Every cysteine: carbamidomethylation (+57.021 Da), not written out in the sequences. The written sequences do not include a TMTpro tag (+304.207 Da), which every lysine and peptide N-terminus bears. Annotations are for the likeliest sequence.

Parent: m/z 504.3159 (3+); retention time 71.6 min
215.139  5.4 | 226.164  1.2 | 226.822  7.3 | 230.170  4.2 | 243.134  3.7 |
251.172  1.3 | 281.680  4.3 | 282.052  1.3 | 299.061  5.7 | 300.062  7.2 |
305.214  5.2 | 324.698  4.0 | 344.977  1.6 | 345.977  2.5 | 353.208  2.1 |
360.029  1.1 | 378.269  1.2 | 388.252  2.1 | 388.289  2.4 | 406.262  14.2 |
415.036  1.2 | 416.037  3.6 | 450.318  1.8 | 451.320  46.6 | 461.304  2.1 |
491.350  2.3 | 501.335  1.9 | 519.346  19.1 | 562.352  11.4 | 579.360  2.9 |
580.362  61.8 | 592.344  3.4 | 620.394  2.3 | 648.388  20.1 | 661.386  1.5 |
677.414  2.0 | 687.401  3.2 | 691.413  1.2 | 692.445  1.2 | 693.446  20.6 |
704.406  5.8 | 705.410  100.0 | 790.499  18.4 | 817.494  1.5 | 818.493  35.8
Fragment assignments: 451.320 y1 +K, 226.164 y1 2+, 580.362 y2 +E, 693.446 y3 +I, 406.262 b1 +T, 519.346 b2 +L, 648.388 b3 +E, 705.410 b4 +G, 818.493 b5 +I, 562.352 y2-H2O, 281.680 y2-H2O 2+, 501.335 b2-H2O, 687.401 b4-H2O, 378.269 a1, 491.350 a2, 620.394 a3, 677.414 a4, 790.499 a5, 215.139 int LE-CO, 243.134 int LE, 305.214 intact tag
Likeliest peptide: TLEGIIEK
Chance of being right: 99%
Other candidates: none
Modifications: only the fixed ones | Precursor mass error: -0.3 ppm | Bond coverage: 7 of 7 | Protein: Highly similar to B. subtilis Jag protein (jag, Q6MGL4) | Location: 26-33 | Neutral mass: 1509.926 Da | Residues whose order the peaks leave open: none

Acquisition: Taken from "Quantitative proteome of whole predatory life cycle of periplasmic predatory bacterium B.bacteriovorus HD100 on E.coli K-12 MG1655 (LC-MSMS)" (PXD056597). The sample was obtained from Bdellovibrio bacteriovorus HD100. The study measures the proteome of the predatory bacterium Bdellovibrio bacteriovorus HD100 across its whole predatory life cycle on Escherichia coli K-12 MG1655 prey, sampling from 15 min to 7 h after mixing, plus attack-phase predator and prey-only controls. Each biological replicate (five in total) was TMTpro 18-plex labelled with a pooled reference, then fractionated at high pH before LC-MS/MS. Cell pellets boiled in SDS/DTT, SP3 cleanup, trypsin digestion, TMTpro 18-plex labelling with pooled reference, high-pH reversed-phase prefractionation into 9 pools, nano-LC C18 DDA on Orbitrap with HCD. The sample: strain: HD100 and K-12 MG1655; material: cell pellet; genotype: wild type; medium: Ca/HEPES buffer. The digesting enzyme was trypsin. Measurements were performed with Orbitrap Fusion Lumos as the instrument.